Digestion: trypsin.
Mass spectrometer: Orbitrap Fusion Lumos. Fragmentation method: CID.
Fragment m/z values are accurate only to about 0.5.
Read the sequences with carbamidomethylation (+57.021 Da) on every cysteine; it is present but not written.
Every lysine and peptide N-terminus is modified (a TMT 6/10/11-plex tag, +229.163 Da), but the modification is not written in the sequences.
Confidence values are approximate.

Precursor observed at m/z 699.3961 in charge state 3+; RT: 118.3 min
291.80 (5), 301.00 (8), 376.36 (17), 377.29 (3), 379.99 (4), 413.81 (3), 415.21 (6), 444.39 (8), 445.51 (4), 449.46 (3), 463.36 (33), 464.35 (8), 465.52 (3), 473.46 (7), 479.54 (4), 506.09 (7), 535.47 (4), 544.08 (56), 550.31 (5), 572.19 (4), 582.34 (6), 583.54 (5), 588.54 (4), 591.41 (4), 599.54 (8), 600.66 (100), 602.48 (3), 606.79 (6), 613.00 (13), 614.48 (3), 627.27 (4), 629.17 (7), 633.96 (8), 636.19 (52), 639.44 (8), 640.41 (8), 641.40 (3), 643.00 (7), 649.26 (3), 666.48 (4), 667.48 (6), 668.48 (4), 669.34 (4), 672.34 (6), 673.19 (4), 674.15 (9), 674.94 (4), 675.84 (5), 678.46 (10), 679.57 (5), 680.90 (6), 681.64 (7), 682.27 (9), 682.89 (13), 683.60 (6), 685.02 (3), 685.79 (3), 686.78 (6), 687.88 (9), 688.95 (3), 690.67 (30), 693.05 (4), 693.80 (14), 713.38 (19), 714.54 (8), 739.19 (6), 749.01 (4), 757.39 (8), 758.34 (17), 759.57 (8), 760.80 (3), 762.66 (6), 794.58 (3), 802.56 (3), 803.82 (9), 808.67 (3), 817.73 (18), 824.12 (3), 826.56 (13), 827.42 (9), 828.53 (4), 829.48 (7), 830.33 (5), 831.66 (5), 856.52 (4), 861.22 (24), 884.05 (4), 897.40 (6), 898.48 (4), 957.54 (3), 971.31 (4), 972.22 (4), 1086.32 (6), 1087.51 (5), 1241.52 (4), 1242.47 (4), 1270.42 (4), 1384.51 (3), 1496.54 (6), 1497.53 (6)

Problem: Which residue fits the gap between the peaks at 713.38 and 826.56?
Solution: The separation is 113.18, consistent with leucine or isoleucine (L/I) at residue mass 113.08.

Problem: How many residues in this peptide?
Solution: The peptide is 16 residues long.

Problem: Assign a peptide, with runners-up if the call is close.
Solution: VDAGEGAQELALLHSK (near certain)

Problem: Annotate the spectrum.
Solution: y(1) (376.36), y(2) (463.36), y(4) (713.38), y(5) (826.56), b(2) (444.39), b(6) (758.34), b(7) (829.48), b(8) (957.54), b(9)++ (544.08), b(11)++ (636.19), b(14)++ (817.73), b(15)++ (861.22), y(3)-H2O (582.34), b(10)++ or y(3) (600.66), p-H2O+++ (693.80), y(1) M+1 (377.29), y(2) M+1 (464.35), y(4) M+1 (714.54), y(5) M+1 (827.42)

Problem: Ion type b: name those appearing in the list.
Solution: b2, b6, b7, b8, b9, b11, b14 and b15.